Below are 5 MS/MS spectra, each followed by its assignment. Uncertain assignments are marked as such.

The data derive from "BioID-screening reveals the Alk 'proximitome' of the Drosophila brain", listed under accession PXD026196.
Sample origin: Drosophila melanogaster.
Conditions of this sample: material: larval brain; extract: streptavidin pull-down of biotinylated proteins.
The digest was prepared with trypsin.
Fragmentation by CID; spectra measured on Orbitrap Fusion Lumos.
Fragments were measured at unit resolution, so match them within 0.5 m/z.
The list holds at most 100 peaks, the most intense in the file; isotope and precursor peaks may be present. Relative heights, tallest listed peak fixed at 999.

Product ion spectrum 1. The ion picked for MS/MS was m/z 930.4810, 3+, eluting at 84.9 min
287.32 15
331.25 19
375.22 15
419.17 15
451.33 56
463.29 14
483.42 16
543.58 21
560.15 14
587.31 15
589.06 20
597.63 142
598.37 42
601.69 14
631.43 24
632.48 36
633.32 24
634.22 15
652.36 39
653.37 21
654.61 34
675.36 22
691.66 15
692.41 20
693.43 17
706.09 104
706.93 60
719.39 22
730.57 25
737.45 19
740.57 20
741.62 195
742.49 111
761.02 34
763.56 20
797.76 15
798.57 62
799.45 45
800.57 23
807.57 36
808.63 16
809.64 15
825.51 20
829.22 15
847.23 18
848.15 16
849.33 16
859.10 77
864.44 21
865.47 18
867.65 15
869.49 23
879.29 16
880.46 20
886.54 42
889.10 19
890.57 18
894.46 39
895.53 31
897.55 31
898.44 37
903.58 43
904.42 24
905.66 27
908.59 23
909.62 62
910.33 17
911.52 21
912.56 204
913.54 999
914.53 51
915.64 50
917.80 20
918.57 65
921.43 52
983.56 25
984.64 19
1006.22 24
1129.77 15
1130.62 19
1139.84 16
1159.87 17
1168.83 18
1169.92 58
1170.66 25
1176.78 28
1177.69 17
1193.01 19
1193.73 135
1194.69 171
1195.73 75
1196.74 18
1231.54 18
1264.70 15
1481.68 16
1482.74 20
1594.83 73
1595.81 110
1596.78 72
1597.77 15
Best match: [TMTpro]-VN[Deamidated]QEEEDDFAIPIALM[Oxidation]NSK[TMTpro] selected as M+1 (0.70); else [TMTpro]-VNQ[Deamidated]EEEDDFAIPIALM[Oxidation]NSK[TMTpro] selected as M+1 (0.15)
Explained peaks (first sequence): 451.33 (y1+); 652.36 (y3+); 912.56 (y5+); 983.56 (y6+); 1193.73 (y8+); 597.63 (y8++); 706.09 (b9++); 741.62 (b10++); 1595.81 (b11+); 798.57 (b11++); 903.58 (b13++); 1176.78 (y8-NH3+); 653.37 (y3+ iso1); 984.64 (y6+ iso1); 1177.69 (y8-NH3+ iso1); 1596.78 (b11+ iso1)

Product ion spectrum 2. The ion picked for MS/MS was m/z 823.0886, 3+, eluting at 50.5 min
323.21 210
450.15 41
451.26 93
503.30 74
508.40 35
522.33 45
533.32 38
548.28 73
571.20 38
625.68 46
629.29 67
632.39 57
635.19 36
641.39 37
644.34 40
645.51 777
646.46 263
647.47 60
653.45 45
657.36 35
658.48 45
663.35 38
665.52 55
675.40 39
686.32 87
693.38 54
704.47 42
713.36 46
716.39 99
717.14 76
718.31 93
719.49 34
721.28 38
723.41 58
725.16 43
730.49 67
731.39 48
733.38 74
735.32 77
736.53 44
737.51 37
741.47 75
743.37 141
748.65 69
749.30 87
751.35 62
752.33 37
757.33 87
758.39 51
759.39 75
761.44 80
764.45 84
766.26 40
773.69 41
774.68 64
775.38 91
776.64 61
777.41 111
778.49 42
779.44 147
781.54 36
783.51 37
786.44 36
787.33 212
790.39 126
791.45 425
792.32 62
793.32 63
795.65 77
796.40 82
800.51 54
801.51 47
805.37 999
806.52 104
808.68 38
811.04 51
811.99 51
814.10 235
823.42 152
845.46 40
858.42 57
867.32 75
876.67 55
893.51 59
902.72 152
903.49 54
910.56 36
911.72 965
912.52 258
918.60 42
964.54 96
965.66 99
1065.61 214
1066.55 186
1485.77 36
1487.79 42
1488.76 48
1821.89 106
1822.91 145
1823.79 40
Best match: [TMTpro]-SEATAEATPAEDASDAPPK[TMTpro] selected as M+1 (0.99)
Chemical formula: C92[13C]14H170N22[15N]4O40; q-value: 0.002; Protein's organism: Drosophila melanogaster
Explained peaks: 451.26 (y1+); 645.51 (y3+); 323.21 (y3++); 716.39 (y4+); 918.60 (y6+); 787.33 (y13++); 693.38 (b4+); 764.45 (b5+); 893.51 (b6+); 964.54 (b7+); 1065.61 (b8+); 1821.89 (b16+); 911.72 (b16++); 1485.77 (y12-NH3+); 503.30 (b2-H2O+); 675.40 (b4-H2O+); 902.72 (b16-H2O++); 646.46 (y3+ iso1); 1822.91 (b16+ iso1)

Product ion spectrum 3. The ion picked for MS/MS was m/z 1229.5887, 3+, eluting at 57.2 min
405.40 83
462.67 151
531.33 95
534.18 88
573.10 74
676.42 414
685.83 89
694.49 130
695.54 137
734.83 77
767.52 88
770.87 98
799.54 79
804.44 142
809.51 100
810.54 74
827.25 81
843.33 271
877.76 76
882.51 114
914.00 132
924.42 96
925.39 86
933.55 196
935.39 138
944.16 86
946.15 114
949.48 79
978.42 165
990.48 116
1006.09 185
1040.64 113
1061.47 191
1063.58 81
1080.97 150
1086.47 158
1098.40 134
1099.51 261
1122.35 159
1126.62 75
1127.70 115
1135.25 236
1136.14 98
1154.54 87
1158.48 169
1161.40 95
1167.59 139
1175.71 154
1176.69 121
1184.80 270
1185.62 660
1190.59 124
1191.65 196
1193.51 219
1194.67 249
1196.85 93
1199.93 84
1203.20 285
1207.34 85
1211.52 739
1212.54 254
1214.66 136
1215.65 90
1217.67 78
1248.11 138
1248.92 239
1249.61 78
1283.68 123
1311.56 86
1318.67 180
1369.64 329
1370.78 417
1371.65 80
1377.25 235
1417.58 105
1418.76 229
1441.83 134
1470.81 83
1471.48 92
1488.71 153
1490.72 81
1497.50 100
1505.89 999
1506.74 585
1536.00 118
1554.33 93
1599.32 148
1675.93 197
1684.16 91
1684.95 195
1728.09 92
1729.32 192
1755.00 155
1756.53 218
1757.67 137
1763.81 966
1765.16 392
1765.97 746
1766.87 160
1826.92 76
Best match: [TMTpro]-GAGADGAEGAEGAVAGEGGAAASGAVSGGEDDDK[TMTpro]SR selected as M+2 (0.99)
Chemical formula: C135[13C]14H240N42[15N]4O62; Protein's organism: Drosophila melanogaster
Explained peaks: 694.49 (y3+); 809.51 (y4+); 924.42 (y5+); 1369.64 (y10+); 734.83 (y11++); 1755.00 (y15+); 1006.09 (y19++); 1248.11 (y25++); 676.42 (b5+); 804.44 (b7+); 933.55 (b8+); 990.48 (b9+); 1061.47 (b10+); 1190.59 (b11+); 1318.67 (b13+); 1417.58 (b14+); 1488.71 (b15+); 1470.81 (b15-H2O+); 405.40 (a2+ or y4++)

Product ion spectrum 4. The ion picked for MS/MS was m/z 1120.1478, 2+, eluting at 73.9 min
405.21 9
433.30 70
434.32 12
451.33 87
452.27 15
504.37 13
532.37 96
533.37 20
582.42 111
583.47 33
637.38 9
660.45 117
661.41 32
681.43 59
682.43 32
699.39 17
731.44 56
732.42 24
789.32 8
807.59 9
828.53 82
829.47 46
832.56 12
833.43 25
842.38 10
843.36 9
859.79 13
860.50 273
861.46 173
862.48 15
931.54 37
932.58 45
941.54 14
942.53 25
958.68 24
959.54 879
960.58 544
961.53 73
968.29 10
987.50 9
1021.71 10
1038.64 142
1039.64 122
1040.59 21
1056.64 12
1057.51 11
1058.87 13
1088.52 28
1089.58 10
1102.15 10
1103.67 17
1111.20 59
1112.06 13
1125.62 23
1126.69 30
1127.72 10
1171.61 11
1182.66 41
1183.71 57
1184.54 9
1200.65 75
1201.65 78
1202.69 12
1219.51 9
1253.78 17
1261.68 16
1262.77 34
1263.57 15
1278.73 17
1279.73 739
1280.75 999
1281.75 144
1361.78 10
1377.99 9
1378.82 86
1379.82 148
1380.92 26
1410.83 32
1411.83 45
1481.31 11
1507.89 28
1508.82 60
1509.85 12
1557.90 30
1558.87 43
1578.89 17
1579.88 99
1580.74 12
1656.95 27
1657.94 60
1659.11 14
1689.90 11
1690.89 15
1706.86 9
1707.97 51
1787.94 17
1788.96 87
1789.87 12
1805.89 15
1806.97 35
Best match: [TMTpro]-QVQAEVPGSPIFVMK[TMTpro] selected as M+1 (0.95)
Chemical formula: C90[13C]14H170N20[15N]4O27S; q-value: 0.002
Explained peaks: 451.33 (y1+); 582.42 (y2+); 681.43 (y3+); 828.53 (y4+); 1038.64 (y6+); 1125.62 (y7+); 1279.73 (y9+); 1378.82 (y10+); 1507.89 (y11+); 532.37 (b2+); 660.45 (b3+); 731.44 (b4+); 860.50 (b5+); 959.54 (b6+); 1200.65 (b9+); 1410.83 (b11+); 1557.90 (b12+); 1656.95 (b13+); 1262.77 (y9-NH3+); 1788.96 (y14-NH3+); 942.53 (b6-NH3+); 1183.71 (b9-NH3+); 1280.75 (b10-NH3+); 931.54 (a6+); 452.27 (y1+ iso1); 533.37 (b2+ iso1); 583.47 (y2+ iso1); 661.41 (b3+ iso1); 682.43 (y3+ iso1); 732.42 (b4+ iso1); 829.47 (y4+ iso1); 861.46 (b5+ iso1); 960.58 (b6+ iso1); 1184.54 (b9-NH3+ iso1); 1263.57 (y9-NH3+ iso1); 1281.75 (b10-NH3+ iso1); 1789.87 (y14-NH3+ iso1)

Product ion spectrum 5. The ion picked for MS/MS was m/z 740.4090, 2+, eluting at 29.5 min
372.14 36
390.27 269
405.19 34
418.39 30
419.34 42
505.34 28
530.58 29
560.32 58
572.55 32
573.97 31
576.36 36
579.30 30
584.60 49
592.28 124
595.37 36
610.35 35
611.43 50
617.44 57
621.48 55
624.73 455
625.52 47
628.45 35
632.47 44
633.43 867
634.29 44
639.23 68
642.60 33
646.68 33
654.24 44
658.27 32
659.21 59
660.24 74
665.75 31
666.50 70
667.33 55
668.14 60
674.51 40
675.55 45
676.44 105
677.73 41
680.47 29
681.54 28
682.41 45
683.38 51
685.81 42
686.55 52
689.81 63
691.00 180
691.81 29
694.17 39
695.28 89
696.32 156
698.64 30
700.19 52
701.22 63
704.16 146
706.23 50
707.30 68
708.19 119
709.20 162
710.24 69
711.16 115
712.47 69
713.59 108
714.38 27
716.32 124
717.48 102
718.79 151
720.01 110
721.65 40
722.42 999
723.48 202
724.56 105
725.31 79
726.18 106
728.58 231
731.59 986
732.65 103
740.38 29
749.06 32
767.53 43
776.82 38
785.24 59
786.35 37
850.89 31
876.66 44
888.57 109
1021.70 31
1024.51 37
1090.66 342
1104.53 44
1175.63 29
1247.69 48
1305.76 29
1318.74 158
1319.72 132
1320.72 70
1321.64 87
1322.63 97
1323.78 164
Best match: VDQLK[TMTpro]SDQSR (0.99)
Chemical formula: C55[13C]7H107N17[15N]2O22; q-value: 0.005; Protein's organism: Homo sapiens
Explained peaks: 390.27 (y3+); 505.34 (y4+); 592.28 (y5+); 1024.51 (y6+); 633.43 (y8++); 691.00 (y9++); 888.57 (b5+); 1090.66 (b7+); 1305.76 (b9+); 1247.69 (y8-H2O+); 624.73 (y8-H2O++); 731.59 (parent-H2O++)